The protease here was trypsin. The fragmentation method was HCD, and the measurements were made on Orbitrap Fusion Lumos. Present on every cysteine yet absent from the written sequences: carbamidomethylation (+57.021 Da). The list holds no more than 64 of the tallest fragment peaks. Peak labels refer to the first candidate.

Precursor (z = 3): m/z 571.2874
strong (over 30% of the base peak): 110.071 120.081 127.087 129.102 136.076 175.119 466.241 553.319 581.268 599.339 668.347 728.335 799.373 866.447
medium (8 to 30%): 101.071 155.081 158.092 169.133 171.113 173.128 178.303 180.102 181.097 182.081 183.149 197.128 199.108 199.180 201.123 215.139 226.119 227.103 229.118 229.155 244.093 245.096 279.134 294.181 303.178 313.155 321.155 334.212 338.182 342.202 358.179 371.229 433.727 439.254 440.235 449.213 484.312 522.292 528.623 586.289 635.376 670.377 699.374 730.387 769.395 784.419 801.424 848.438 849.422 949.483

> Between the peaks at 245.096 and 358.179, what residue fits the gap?
A residue mass of 113.084, that of leucine or isoleucine (L/I), matches the observed gap of 113.083.

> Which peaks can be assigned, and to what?
866.447 = y7 | 175.119 = y1 | 553.319 = y4 | 110.071 = H immonium | 668.347 = y5 | 586.289 = b5 | 181.097 = b2-CH4SO | 101.071 = Q immonium | 522.292 = b5-CH4SO | 245.096 = b2 | 440.235 = y3 | 769.395 = y6 | 635.376 = b6-CH4SO | 699.374 = b6 | 358.179 = b3 | 848.438 = y7-H2O | 303.178 = y2 | 294.181 = b3-CH4SO | 158.092 = y1-NH3 | 342.202 = internal-ILD | 433.727 = y7++ | 949.483 = y8-CH4SO | 849.422 = y7-NH3 | 439.254 = internal-PILD

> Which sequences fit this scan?
M(+15.99)PILDIM(+15.99)PTDIHQR
ID confidence: 0.99
Likely co-fragmented peptide: KLELDANQAFDQYR, charge 3, m/z 570.95; its peaks: 338.182 = y2 | 371.229 = b3 | 466.241 = y3 | 484.312 = b4 | 581.268 = y4 | 599.339 = b5 | 670.377 = b6 | 728.335 = y5 | 784.419 = b7 | 799.373 = y6